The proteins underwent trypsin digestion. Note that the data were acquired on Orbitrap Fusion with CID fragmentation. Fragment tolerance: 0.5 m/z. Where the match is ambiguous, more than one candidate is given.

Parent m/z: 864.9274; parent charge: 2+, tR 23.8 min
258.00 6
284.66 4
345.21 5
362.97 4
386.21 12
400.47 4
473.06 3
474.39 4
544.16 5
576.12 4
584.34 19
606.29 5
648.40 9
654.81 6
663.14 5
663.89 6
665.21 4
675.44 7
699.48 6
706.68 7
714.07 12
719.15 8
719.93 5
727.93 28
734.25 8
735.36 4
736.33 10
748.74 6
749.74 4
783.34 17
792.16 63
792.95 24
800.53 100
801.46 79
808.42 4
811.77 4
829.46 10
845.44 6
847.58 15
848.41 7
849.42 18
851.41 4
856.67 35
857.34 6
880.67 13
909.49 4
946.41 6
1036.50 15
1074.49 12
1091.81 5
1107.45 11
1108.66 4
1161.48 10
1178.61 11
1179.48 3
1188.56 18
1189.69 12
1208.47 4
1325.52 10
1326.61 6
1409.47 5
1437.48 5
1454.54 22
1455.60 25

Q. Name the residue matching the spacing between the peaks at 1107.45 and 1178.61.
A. Here the gap is 71.16, a match for alanine (A) with its residue mass of 71.04.

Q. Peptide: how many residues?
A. Its length is 16 residues.

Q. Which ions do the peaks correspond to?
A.
783.34 → y6
1036.50 → y8 +RP
1107.45 → y9 +A
1178.61 → y10 +A
714.07 → y12^2+ +TF
849.42 → b9
946.41 → b10 +P
1074.49 → b11 +Q
1188.56 → b12 +N
1454.54 → b14 +HE
727.93 → b14^2+
792.16 → b15^2+ +Q
1161.48 → y10-17
665.21 → a8
386.21 → y3-18 or b5-18
1325.52 → b13 or y11
1179.48 → y10 isotope
1189.69 → b12 isotope
1455.60 → b14 isotope

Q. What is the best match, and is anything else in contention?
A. GGGMTFAARPQNHEQK 0.99

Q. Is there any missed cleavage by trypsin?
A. Missed sites: 0.

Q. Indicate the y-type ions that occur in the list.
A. y6, y8, y9, y10 and y12.